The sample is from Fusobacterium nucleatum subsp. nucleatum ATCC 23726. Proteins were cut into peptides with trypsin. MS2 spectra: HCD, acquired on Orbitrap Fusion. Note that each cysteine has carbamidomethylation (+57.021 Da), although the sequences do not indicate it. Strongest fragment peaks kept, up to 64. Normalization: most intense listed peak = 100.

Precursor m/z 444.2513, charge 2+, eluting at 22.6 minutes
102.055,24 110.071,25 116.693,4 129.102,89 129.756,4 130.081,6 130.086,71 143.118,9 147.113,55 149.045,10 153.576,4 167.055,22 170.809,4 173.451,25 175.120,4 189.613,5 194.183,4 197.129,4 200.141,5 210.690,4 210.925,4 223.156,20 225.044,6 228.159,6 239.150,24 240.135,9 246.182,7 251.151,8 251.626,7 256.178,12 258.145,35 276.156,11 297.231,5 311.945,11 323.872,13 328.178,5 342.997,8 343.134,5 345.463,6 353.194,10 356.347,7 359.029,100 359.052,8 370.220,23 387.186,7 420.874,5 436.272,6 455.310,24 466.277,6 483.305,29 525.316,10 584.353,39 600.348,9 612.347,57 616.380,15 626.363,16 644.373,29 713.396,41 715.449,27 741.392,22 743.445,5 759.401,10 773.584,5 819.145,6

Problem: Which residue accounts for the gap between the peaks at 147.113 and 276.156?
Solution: The spacing comes out at 129.043. That corresponds to glutamate (E), residue mass 129.043.

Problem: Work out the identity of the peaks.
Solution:
* 129.10 = y1-H2O
* 130.09 = y1-NH3
* 612.35 = b5
* 147.11 = y1
* 713.40 = a6
* 584.35 = a5
* 258.15 = y2-H2O
* 483.31 = b4
* 455.31 = a4
* 102.06 = imm. E
* 239.15 = b2-NH3
* 370.22 = b3
* 741.39 = b6
* 256.18 = b2
* 276.16 = y2
* 353.19 = b3-NH3
* 387.19 = y3-H2O
* 466.28 = b4-NH3

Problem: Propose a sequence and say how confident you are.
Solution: VRNLEEK 99%

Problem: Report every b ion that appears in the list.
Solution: b2, b3, b4, b5 and b6.

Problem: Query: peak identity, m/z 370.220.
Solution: The signal at m/z 370.220 corresponds to b3, namely the first 3 residues (VRN), charge 1+.

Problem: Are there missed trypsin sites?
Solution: 1; cleavage was missed after R2.

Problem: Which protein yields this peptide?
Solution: Hep/Hag repeat protein (HMPREF0397_0351, D5RAW6), residues 478 to 484.